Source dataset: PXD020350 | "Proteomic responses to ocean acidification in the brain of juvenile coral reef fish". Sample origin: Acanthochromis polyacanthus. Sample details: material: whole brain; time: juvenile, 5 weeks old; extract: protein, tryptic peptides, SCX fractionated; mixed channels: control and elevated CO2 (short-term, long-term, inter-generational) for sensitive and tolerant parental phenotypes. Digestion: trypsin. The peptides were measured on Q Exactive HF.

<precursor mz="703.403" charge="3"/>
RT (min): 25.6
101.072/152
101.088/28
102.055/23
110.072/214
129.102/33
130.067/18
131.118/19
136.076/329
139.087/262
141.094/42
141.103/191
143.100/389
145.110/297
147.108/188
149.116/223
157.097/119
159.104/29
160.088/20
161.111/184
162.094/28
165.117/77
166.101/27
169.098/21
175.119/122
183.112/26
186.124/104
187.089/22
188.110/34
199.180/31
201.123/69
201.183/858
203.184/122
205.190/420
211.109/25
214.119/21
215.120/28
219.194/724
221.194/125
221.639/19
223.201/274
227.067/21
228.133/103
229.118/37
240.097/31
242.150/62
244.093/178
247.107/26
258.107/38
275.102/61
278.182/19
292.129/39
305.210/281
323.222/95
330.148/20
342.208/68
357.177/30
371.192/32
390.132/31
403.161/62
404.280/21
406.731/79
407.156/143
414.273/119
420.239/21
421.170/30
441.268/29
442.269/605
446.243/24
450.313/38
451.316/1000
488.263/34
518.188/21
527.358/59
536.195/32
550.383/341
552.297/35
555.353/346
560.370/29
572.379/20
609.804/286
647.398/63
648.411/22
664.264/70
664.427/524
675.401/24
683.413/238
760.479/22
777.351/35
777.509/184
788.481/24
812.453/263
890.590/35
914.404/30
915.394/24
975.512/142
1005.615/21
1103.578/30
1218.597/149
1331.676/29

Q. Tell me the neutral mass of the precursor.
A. Evaluating 3 × (m/z − 1.00728) gives 2107.187 Da.

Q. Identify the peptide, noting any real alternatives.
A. (itraq8)-HLQEYQDLLNVK(itraq8) [almost certain, 99%]

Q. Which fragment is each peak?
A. [(451.316, "y1+"), (442.269, "b1+"), (664.427, "y3+"), (555.353, "b2+"), (550.383, "y2+"), (136.076, "imm. Y"), (609.804, "b7++"), (305.210, "whole tag"), (812.453, "b4+"), (683.413, "b3+"), (110.072, "imm. H"), (777.509, "y4+"), (244.093, "int QD"), (101.072, "imm. Q"), (1218.597, "b7+"), (407.156, "int YQD"), (975.512, "b5+"), (414.273, "a1+"), (186.124, "int NV-CO"), (228.133, "int LN"), (406.731, "b4++"), (201.123, "int DL-CO"), (342.208, "b3++"), (647.398, "y3-NH3+"), (242.150, "int LQ"), (403.161, "int QEY-H2O"), (527.358, "a2+"), (292.129, "int YQ"), (258.107, "int QE"), (229.118, "int DL"), (890.590, "y5+"), (552.297, "b6++"), (488.263, "b5++"), (371.192, "int LQE"), (536.195, "int EYQD"), (240.097, "int QE-H2O"), (357.177, "int QDL"), (421.170, "int QEY"), (1103.578, "b6+"), (1331.676, "b8+"), (102.055, "imm. E"), (760.479, "y4-NH3+"), (214.119, "int NV"), (1005.615, "y6+"), (221.639, "b1++"), (278.182, "b2++")]

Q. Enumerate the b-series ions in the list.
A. b1, b2, b3, b4, b5, b6, b7 and b8.

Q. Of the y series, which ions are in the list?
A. y1, y2, y3, y4, y5 and y6.